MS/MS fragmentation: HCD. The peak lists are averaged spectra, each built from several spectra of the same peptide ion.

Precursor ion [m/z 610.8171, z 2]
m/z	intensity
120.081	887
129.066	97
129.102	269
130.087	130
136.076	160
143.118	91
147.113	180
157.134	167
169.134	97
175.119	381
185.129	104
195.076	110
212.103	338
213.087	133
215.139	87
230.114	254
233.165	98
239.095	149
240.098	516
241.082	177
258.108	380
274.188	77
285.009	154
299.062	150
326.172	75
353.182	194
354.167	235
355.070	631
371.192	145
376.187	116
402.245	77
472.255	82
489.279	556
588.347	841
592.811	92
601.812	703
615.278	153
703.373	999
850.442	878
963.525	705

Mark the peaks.
175.119 [y1 +R], 274.188 [y2 +V], 402.245 [y3 +Q], 489.279 [y4 +S], 588.347 [y5 +V], 703.373 [y6 +D], 850.442 [y7 +F], 963.525 [y8 +L], 258.108 [b2 +QE], 371.192 [b3 +L], 472.255 [y4-17], 240.098 [b2-18], 241.082 [b2-17], 353.182 [b3-18], 354.167 [b3-17], 615.278 [b5-18], 230.114 [a2], 601.812 [p-18^2+], 376.187 [LFD internal], 120.081 [imm. F]

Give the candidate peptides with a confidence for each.
QELFDVSQVR, probability 0.99